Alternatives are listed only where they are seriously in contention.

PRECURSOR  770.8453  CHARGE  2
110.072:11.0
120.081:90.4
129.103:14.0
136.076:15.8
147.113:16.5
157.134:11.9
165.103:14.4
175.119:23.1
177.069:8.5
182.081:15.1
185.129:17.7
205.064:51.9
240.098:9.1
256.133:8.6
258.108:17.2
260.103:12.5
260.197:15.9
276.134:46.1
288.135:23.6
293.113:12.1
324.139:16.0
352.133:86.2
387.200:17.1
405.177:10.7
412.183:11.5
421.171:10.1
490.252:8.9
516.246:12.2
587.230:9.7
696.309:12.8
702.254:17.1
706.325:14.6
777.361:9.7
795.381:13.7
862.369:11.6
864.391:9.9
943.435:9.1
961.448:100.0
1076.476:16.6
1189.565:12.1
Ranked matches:
1. M(+15.99)GFLDPSASEDDLK | 0.99
Formula: C65H101N15O26S
Calculated mass: 1539.6763 Da
Intensity explained: 62%
Bond coverage: 10 of 13
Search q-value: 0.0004
Observed mass: 1539.676 Da
Peaks accounted for: 120.08 F immonium, 129.10 y1-18, 147.11 y1, 177.07 a2, 205.06 b2, 260.20 y2, 288.14 b3-64, 324.14 a3, 352.13 b3, 490.25 y4, 516.25 b5-64, 587.23 int PSASED, 706.33 y6, 777.36 y7, 864.39 y8, 943.44 y9-18, 961.45 y9, 1076.48 y10, 1189.57 y11

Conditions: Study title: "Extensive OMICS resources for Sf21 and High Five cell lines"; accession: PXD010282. Organisms in this study: Spodoptera frugiperda and Trichoplusia ni. Sample conditions: strain: Sf21; material: cells; extract: tryptic peptides, high pH reversed-phase prefractionated; method: MaxQuant Andromeda peak list, HCD FTMS. Protein cleavage by trypsin. Fragment m/z values are singly charged equivalents where a charge could be assigned, and as recorded otherwise.